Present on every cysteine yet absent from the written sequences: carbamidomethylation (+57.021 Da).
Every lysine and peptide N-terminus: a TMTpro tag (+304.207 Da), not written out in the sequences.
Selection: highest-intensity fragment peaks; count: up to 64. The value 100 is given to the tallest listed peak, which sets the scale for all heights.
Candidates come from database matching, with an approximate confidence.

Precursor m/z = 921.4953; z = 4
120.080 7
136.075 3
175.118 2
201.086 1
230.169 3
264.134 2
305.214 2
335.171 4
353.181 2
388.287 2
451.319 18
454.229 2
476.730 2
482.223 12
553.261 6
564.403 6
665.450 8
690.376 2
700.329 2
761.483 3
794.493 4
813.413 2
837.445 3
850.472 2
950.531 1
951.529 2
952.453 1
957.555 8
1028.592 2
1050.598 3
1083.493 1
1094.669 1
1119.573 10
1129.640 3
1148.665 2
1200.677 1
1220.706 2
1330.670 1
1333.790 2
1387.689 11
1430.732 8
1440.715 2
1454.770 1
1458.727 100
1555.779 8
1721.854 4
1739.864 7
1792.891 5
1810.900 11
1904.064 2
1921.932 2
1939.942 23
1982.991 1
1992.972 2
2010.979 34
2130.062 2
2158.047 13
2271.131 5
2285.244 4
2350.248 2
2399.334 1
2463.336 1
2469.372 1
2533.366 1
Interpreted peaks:
| m/z | ion |
|---|---|
| 1458.727 | b12 |
| 2010.979 | b18 |
| 1939.942 | b17 |
| 451.319 | y1 |
| 2158.047 | b19 |
| 482.223 | int PPSAE |
| 1810.900 | b16 |
| 1387.689 | b11 |
| 1119.573 | b7 |
| 1430.732 | a12 |
| 957.555 | y5 |
| 1555.779 | b13 |
| 665.450 | y3 |
| 1739.864 | b15 |
| 120.080 | Imm-F |
| 553.261 | int PPSAEA |
| 564.403 | y2 |
| 2271.131 | b20 |
| 1792.891 | b16-H2O |
| 794.493 | y4 |
| 1721.854 | b15-H2O |
| 1129.640 | y7 |
| 136.075 | Imm-Y |
| 1028.592 | y6 |
| 1440.715 | b12-H2O |
| 2130.062 | a19 |
| 305.214 | cleaved tag |
| 1921.932 | b17-H2O |
| 353.181 | int APPS |
| 1992.972 | b18-H2O |
| 850.472 | b4 |
| 1200.677 | y8 |
| 1982.991 | a18 |
| 201.086 | int AE |
| 1330.670 | b10 |
Top candidate: YRPEPGDGPGGAPPSAEAFLLVATAYETLK, probability 99%
PTMs: only the fixed ones; Calculated mass: 3681.9540 Da; Error: -0.5 ppm; Matched intensity: 85%; Cleavages seen: 20 of 29; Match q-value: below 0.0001; Organism: Mus musculus; Precursor neutral mass: 3681.952 Da; Residues whose order the peaks leave open: Y1-E4, P5-D7, G8-G10, P14-S15, L21-V22
Probable second peptide in the scan: IKEDEDDKTVM[Oxidation]DLAVVLFETATLR/4 at m/z 920.76, with y1 175.118, y6 690.376, y7 837.445, y8 950.531, b4 1094.669, y10 1148.665

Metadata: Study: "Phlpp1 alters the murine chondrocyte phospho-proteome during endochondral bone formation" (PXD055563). Derived from Mus musculus. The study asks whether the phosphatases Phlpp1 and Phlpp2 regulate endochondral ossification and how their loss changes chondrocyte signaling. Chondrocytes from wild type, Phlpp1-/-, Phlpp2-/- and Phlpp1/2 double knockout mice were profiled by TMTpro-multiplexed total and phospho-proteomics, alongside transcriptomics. Experimental condition: material: chondrocytes; extract: total protein (unenriched); fraction: 09. The proteins had been digested by trypsin. Acquired on Orbitrap Fusion Lumos.